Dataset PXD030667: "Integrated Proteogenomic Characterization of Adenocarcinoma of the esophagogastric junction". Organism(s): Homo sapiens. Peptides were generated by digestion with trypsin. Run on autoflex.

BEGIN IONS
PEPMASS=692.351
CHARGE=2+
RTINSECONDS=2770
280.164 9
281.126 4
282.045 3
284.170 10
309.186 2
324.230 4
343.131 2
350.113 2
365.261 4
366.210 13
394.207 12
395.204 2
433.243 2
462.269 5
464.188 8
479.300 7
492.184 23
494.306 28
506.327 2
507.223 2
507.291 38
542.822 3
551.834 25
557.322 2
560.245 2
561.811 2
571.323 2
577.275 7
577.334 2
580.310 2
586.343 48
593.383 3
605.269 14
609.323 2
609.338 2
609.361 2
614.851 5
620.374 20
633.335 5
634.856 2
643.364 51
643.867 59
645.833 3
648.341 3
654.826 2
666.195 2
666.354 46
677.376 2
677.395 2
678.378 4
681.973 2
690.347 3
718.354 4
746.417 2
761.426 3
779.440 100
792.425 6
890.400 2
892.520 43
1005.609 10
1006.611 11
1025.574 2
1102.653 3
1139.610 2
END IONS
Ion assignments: 284.170 y2 | 494.306 y4 | 609.338 y5 | 666.354 y6 | 779.440 y7 | 892.520 y8 | 1005.609 y9 | 1102.653 y10 | 551.834 y10++ | 282.045 b3 | 492.184 b5 | 605.269 b6 | 718.354 b7 | 890.400 b9 | 648.341 y6-H2O | 761.426 y7-H2O | 542.822 y10-H2O++ | 586.343 y11-H3PO4++ | 614.851 y12-H3PO4++ | 281.126 b4-H3PO4 | 394.207 b5-H3PO4 | 507.291 b6-H3PO4 | 620.374 b7-H3PO4 | 677.395 b8-H3PO4 | 792.425 b9-H3PO4 | 1139.610 b12-H3PO4 | 464.188 a5 | 577.275 a6 | 643.364 precursor-H3PO4++ | 324.230 internal-PLI | 609.361 internal-PLILGD | 643.867 precursor-H3PO4++ isotope | 1006.611 y9 isotope
Peptide: GGS[Phospho]PLILGDPLHK, very strong
Monoisotopic mass: 1382.6959 Da | Intensity explained: 86% | Source protein: Dual oxidase maturation factor 2 (DUOXA2, Q1HG44) | Taxon: Homo sapiens | Residues whose order the peaks leave open: G1-S3, P10-L11, H12-K13